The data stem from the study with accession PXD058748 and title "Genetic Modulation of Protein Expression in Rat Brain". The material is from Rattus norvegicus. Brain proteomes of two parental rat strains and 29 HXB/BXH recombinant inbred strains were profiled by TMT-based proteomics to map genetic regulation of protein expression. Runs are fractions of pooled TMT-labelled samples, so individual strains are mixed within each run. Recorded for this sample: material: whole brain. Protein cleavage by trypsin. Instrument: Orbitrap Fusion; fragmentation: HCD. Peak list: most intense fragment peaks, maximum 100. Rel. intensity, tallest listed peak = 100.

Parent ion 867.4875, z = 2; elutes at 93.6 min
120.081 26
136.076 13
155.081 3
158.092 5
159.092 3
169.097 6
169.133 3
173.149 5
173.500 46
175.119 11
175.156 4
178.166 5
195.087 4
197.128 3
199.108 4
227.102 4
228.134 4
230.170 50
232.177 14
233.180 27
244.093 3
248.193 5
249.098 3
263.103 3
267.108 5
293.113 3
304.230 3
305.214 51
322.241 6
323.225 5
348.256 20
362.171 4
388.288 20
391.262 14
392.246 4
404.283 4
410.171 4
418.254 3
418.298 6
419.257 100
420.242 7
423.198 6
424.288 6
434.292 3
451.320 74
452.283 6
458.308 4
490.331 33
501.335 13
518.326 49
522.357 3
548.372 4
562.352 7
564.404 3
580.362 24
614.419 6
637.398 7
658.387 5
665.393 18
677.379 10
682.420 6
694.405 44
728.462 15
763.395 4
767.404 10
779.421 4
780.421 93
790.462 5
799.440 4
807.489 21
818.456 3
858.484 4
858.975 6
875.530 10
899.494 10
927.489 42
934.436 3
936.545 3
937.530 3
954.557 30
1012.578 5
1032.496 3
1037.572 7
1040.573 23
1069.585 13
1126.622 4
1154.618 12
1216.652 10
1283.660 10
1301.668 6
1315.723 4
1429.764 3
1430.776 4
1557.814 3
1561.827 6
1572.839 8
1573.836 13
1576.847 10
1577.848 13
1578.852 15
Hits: {"[TMTpro]-NVFDFLNEK[TMTpro]": "very strong, 99%"}
PTMs: a TMTpro tag on the N-terminus and a TMTpro tag on K9
Monoisotopic mass: 1732.9645 Da
Mass error: -2.3 ppm
Share of listed intensity explained: 61%
Bonds covered: 8 of 8
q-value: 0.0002
Taxon: Rattus norvegicus
Precursor neutral mass: 1732.960 Da
Marked peaks: 451.320 [y1+], 580.362 [y2+], 694.405 [y3+], 807.489 [y4+], 954.557 [y5+], 1069.585 [y6+], 1216.652 [y7+], 1315.723 [y8+], 419.257 [b1+], 518.326 [b2+], 665.393 [b3+], 780.421 [b4+], 927.489 [b5+], 1040.573 [b6+], 1154.618 [b7+], 1283.660 [b8+], 434.292 [y1-NH3+], 562.352 [y2-H2O+], 677.379 [y3-NH3+], 790.462 [y4-NH3+], 936.545 [y5-H2O+], 937.530 [y5-NH3+], 763.395 [b4-NH3+], 391.262 [a1+], 490.331 [a2+], 637.398 [a3+], 899.494 [a5+], 1012.578 [a6+], 1126.622 [a7+], 858.484 [parent-H2O++], 858.975 [parent-NH3++], 228.134 [internal LN], 244.093 [internal NE], 263.103 [internal FD], 362.171 [internal VFD], 410.171 [internal FDF], 120.081 [imm. F], 305.214 [intact tag]